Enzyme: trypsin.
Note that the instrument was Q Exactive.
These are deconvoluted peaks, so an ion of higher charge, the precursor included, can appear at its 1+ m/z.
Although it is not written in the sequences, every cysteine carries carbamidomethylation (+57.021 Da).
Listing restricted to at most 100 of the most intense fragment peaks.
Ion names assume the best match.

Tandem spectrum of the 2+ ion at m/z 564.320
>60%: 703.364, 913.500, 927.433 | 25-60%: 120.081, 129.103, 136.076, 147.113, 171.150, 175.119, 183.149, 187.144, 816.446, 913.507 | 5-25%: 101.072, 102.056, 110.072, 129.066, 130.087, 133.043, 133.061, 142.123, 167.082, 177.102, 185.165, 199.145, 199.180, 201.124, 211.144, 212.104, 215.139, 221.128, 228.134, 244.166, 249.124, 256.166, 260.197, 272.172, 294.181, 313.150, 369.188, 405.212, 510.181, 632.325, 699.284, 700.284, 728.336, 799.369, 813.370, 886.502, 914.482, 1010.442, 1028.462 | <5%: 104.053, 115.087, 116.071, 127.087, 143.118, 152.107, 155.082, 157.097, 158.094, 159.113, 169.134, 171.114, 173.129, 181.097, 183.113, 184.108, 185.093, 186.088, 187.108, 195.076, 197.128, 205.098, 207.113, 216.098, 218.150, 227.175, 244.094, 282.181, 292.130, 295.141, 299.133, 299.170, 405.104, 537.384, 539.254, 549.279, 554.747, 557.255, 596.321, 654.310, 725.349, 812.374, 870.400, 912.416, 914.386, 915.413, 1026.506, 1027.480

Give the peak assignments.
147.113 is y1 +K, 260.197 is y2 +L, 632.325 is y5 +NEE, 703.364 is y6 +A, 816.446 is y7 +I, 913.500 is y8 +P, 215.139 is b2 +LT, 129.103 is y1-H2O, 130.087 is y1-NH3, 197.128 is b2-H2O, 294.181 is b3-H2O, 187.144 is a2, 282.181 is internal PIA, 299.170 is internal IAN, 654.310 is internal PIANEE, 102.056 is E immonium

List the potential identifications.
  LTPIANEELK [near certain]

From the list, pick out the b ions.
b2.

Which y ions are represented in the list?
y1, y2, y5, y6, y7 and y8.

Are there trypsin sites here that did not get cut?
Zero.